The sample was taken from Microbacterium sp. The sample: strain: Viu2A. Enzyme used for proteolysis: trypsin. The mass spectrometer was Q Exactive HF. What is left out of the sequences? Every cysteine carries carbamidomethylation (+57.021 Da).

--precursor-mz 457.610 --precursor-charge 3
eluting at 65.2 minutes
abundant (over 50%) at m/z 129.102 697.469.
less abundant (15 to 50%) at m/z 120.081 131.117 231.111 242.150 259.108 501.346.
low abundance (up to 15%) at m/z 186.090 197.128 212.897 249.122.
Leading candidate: EFGVLQPVVVRK
Match confidence: 60%
Observed mass: 1369.808 Da
What each peak is:
y(4) 501.35
y(6) 697.47
y(1)-H2O 129.10
b(2)-H2O 259.11
a(2) 249.12
int PV 197.13
int LQ 242.15
imm. F 120.08